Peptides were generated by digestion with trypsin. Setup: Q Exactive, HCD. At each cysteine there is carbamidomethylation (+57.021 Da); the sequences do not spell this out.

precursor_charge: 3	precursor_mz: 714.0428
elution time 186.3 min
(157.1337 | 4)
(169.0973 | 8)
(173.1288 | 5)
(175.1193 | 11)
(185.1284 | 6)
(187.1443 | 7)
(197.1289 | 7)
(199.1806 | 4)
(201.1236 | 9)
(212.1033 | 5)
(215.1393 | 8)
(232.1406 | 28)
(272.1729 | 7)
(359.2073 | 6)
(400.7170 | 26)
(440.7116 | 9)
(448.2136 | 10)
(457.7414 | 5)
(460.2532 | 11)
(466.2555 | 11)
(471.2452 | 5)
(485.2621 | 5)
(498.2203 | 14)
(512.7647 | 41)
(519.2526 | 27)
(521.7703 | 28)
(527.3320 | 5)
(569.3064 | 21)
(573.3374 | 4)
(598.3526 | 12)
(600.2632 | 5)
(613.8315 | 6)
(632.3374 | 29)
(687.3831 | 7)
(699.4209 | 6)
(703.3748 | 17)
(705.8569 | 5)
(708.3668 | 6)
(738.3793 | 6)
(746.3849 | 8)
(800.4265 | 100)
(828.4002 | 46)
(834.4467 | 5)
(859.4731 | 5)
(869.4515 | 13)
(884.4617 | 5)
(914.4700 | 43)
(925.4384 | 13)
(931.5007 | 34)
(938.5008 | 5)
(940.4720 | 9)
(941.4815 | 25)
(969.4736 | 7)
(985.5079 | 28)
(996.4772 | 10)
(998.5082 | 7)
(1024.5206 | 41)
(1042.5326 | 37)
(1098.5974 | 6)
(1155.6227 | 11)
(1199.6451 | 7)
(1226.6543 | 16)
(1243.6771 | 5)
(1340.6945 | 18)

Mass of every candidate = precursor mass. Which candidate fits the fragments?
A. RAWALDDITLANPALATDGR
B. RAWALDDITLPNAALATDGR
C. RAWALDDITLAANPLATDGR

Option A.

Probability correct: 99%
Fragment matches: 175.1193: y1; 232.1406: y2; 448.2136: y4; 519.2526: y5; 632.3374: y6; 703.3748: y7; 800.4265: y8; 400.7170: y8^2+; 914.4700: y9; 457.7414: y9^2+; 985.5079: y10; 1098.5974: y11; 1199.6451: y12; 485.2621: b4; 598.3526: b5; 828.4002: b7; 941.4815: b8; 471.2452: b8^2+; 1042.5326: b9; 521.7703: b9^2+; 1155.6227: b10; 1226.6543: b11; 613.8315: b11^2+; 1340.6945: b12; 1024.5206: b9-18; 512.7647: b9-18^2+; 569.3064: b10-18^2+; 746.3849: b14-17^2+; 708.3668: parent-17^3+; 157.1337: internal AL-28; 169.0973: internal PA; 185.1284: internal AL; 187.1443: internal IT-28; 197.1289: internal IT-18; 212.1033: internal NP; 215.1393: internal IT